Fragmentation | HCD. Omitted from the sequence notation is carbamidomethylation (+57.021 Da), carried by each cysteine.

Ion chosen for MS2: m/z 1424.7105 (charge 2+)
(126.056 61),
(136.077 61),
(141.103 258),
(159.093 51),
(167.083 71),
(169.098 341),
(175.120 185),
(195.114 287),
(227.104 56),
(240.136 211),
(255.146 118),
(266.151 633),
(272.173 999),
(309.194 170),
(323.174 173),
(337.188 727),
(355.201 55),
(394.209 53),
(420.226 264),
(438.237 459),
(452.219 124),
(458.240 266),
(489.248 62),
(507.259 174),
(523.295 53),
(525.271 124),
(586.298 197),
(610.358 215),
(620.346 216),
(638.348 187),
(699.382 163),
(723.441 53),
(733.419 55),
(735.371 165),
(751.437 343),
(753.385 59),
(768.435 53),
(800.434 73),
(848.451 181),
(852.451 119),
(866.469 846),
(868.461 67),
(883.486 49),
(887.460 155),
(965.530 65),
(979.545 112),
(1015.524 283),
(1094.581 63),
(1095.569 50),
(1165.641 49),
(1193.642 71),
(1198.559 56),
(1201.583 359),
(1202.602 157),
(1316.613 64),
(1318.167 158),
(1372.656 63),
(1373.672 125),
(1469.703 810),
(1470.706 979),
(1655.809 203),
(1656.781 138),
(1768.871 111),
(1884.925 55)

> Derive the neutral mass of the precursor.
2847.406 Da; that is (m/z − 1.00728) times 2.

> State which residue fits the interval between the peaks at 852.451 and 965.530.
Observed 113.079, residue mass 113.084, matched to leucine or isoleucine (L/I).

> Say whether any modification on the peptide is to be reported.
Yes, modified as follows: deamidation on N1.

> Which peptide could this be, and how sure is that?
N(deam)VPPAATSLIDLWPGNGEGASTLQGEPR
Probability correct: 99%
Runners-up: n/a

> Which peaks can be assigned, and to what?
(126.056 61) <?>,
(136.077 61) <?>,
(141.103 258) <?>,
(159.093 51) <immonium W>,
(167.083 71) <?>,
(169.098 341) <?>,
(175.120 185) <y1>,
(195.114 287) <?>,
(227.104 56) <?>,
(240.136 211) <PAA internal>,
(255.146 118) <y2-NH3>,
(266.151 633) <PPA internal>,
(272.173 999) <y2>,
(309.194 170) <?>,
(323.174 173) <?>,
(337.188 727) <PPAA internal>,
(355.201 55) <?>,
(394.209 53) <?>,
(420.226 264) <?>,
(438.237 459) <PPAAT internal>,
(452.219 124) <?>,
(458.240 266) <y4>,
(489.248 62) <?>,
(507.259 174) <?>,
(523.295 53) <?>,
(525.271 124) <PPAATS internal>,
(586.298 197) <y5>,
(610.358 215) <?>,
(620.346 216) <?>,
(638.348 187) <?>,
(699.382 163) <y6>,
(723.441 53) <?>,
(733.419 55) <?>,
(735.371 165) <?>,
(751.437 343) <?>,
(753.385 59) <?>,
(768.435 53) <?>,
(800.434 73) <y7>,
(848.451 181) <?>,
(852.451 119) <b9>,
(866.469 846) <?>,
(868.461 67) <?>,
(883.486 49) <?>,
(887.460 155) <y8>,
(965.530 65) <b10>,
(979.545 112) <?>,
(1015.524 283) <y10>,
(1094.581 63) <?>,
(1095.569 50) <?>,
(1165.641 49) <?>,
(1193.642 71) <b12>,
(1198.559 56) <?>,
(1201.583 359) <y12>,
(1202.602 157) <?>,
(1316.613 64) <?>,
(1318.167 158) <?>,
(1372.656 63) <y14>,
(1373.672 125) <?>,
(1469.703 810) <y15>,
(1470.706 979) <y15 iso1>,
(1655.809 203) <y16>,
(1656.781 138) <?>,
(1768.871 111) <y17>,
(1884.925 55) <?>